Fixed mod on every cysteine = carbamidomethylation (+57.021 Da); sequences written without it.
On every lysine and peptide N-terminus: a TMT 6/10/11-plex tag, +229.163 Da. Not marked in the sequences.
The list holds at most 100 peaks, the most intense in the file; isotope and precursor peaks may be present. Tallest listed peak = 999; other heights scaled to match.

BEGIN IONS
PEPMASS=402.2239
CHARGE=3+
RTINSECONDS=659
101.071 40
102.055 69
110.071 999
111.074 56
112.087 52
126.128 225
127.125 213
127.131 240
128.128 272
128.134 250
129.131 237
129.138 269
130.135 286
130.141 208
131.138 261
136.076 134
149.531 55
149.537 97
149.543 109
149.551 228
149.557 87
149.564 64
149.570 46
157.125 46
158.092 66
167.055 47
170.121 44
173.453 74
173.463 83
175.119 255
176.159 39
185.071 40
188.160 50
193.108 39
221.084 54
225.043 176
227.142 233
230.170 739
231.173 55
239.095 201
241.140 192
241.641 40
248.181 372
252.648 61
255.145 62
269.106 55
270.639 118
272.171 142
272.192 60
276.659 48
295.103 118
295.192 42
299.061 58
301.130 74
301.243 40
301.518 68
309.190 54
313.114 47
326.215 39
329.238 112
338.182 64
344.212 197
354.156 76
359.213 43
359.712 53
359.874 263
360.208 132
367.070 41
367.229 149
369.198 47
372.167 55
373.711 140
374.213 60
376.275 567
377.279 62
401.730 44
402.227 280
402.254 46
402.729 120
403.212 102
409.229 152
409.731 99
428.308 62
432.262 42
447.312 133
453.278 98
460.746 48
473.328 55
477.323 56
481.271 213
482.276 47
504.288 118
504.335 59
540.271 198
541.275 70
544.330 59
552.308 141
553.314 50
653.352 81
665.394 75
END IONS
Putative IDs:
- NHALHMPR - near certain, 98%
PTMs: only the fixed ones
Elemental formula: C49[13C]4H86N17[15N]O12S
Calculated mass: 1203.6498 Da
Mass error: +0.1 ppm
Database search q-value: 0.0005
From protein: Protein phosphatase 1 regulatory subunit 3D (PPP1R3D, O95685)
Species: Homo sapiens
Observed mass: 1203.650 Da
What each peak is: {"175.119": "y1", "272.171": "y2", "540.271": "y4", "270.639": "y4^2+", "653.352": "y5", "344.212": "b1", "481.271": "b2", "241.140": "b2^2+", "552.308": "b3", "276.659": "b3^2+", "665.394": "b4", "158.092": "y1-NH3", "255.145": "y2-NH3", "453.278": "a2", "402.227": "prec^3+", "110.071": "Imm-H", "112.087": "Imm-R-NH3", "230.170": "tag ion", "126.128": "reporter", "127.125": "reporter", "127.131": "reporter", "128.128": "reporter", "128.134": "reporter", "129.131": "reporter", "129.138": "reporter", "130.135": "reporter", "130.141": "reporter", "131.138": "reporter", "111.074": "Imm-H isotope", "231.173": "tag ion isotope", "241.641": "b2^2+ isotope", "482.276": "b2 isotope", "541.275": "y4 isotope", "553.314": "b3 isotope"}

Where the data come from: Origin (species): Homo sapiens. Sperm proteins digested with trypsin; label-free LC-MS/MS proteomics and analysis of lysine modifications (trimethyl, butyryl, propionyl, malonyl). Recorded for this sample: material: sperm from semen; clinical group: normal. The digesting enzyme was trypsin. Instrument used: Orbitrap Fusion. Fragmentation used: HCD.